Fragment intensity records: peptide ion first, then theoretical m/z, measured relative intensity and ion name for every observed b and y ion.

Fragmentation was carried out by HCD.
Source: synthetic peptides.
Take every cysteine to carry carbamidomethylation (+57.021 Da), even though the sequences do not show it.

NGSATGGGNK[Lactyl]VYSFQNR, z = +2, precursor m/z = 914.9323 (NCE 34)
172.072	25 b2
175.119	50 y1
259.104	20 b3
289.162	13 y2
417.220	17 y3
564.289	29 y4
651.321	53 y5
814.384	100 y6
913.453	62 y7
1113.569	17 y8
1227.612	8 y9
1284.633	20 y10
1341.655	25 y11
1398.676	58 y12
1499.724	36 y13
1570.761	14 y14

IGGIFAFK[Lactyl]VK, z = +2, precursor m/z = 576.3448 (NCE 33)
147.113	9 y1
171.113	26 b2
228.134	57 b3
246.181	9 y2
341.218	6 b4
406.239	2 y6 2+
446.297	23 y3
488.287	2 b5
593.366	31 y4
664.403	41 y5
811.471	100 y6
924.555	5 y7
981.577	22 y8
1038.598	69 y9

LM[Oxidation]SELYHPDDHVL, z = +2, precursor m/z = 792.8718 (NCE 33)
231.170	11 y2
261.127	57 b2
348.159	13 b3
368.229	13 y3
477.201	23 b4
483.256	13 y4
590.285	5 b5
598.283	6 y5
662.812	4 y11 2+
677.790	21 b11 2+
695.336	100 y6
727.324	5 b12 2+
736.330	6 y12 2+
832.395	32 y7
890.408	20 b7
995.458	27 y8
1102.487	5 b9
1108.542	17 y9
1217.514	21 b10
1237.585	6 y10
1324.617	44 y11
1354.573	5 b11

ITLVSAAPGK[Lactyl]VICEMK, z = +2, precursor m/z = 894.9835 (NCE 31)
147.113	35 y1
215.139	100 b2
278.153	20 y2
328.223	50 b3
407.196	10 y3
427.292	25 b4
514.324	13 b5
585.361	13 b6
602.807	4 y10 2+
656.398	11 b7
681.841	2 y12 2+
753.451	1 b8
1036.517	30 y8

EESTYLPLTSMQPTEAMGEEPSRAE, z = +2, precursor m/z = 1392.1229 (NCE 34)
259.092	19 b2
346.124	8 b3
375.199	6 y3
447.172	6 b4
559.283	64 y5
610.235	10 b5
688.326	18 y6
723.320	5 b6
874.390	30 y8
1005.431	20 y9
1076.468	29 y10
1205.510	9 y11
1403.611	100 y13
1531.669	14 y14
1662.710	9 y15
1749.742	18 y16
1850.790	17 y17

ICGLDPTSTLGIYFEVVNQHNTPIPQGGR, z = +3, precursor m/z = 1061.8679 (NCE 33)
175.119	22 y1
232.140	5 y2
274.122	68 b2
289.162	17 y3
331.143	85 b3
444.228	5 b4
514.273	100 y5
559.254	19 b5
709.368	6 y13 2+
724.410	50 y7
758.903	9 y14 2+
823.424	4 y15 2+
825.458	20 y8
939.501	33 y9
978.490	19 y17 2+
1063.542	22 y19 2+
1076.560	34 y10
1120.085	15 y20 2+
1170.608	7 y21 2+
1204.618	18 y11
1214.124	19 y22 2+
1228.624	7 b12
1313.175	46 y24 2+
1318.661	42 y12
1370.688	11 y25 2+
1417.729	22 y13
1516.798	18 y14
1645.840	7 y15
1792.909	15 y16
1955.972	19 y17

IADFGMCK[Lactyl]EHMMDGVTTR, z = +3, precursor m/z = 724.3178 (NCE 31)
175.119	56 y1
185.128	100 b2
276.167	12 y2
300.155	90 b3
377.214	31 y3
447.224	7 b4
476.283	7 y4
504.245	3 b5
524.239	19 y9 2+
533.304	84 y5
588.760	3 y10 2+
635.286	1 b6
648.331	30 y6
688.818	17 y11 2+
768.834	1 y12 2+
779.372	35 y7
819.825	1 b13 2+
862.865	21 y14 2+
910.412	54 y8
995.432	3 b8
1047.471	50 y9
1176.514	31 y10
1376.630	4 y11
1724.722	5 y14

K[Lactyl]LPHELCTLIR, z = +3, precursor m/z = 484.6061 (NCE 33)
175.119	97 y1
274.663	27 b4 2+
288.203	41 y2
314.207	36 b2
339.184	42 b5 2+
401.287	49 y3
502.335	100 y4
548.319	52 b4
677.362	34 b5
790.446	17 b6

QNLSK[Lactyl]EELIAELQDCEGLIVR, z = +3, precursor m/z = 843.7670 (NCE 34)
175.119	99 y1
243.109	19 b2
274.187	56 y2
356.193	23 b3
387.271	54 y3
443.225	13 b4
451.217	31 b7 2+
500.355	21 y4
507.759	25 b8 2+
557.377	85 y5
564.301	13 b9 2+
599.819	9 b10 2+
643.341	22 b5
686.420	33 y6
772.384	25 b6
901.426	100 b7
1014.510	93 b8
1127.594	17 b9
1198.631	17 b10
1327.674	9 b11

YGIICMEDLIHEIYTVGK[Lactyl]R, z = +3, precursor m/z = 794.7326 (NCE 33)
175.119	59 y1
221.092	39 b2
334.176	57 b3
432.257	16 y3
587.814	14 y9 2+
632.373	14 y5
795.436	59 y6
822.933	14 y13 2+
888.453	20 y14 2+
908.520	32 y7
1037.563	53 y8
1174.621	100 y9
1287.706	30 y10

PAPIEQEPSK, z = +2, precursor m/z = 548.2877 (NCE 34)
147.113	8 y1
169.097	44 b2
234.145	7 y2
266.150	3 b3
331.198	43 y3
379.234	1 b4
415.716	1 y7 2+
460.240	9 y4
464.243	100 y8 2+
499.761	7 y9 2+
508.277	1 b5
588.299	17 y5
636.335	1 b6
717.341	72 y6
765.378	2 b7
830.425	45 y7
927.478	93 y8
998.515	15 y9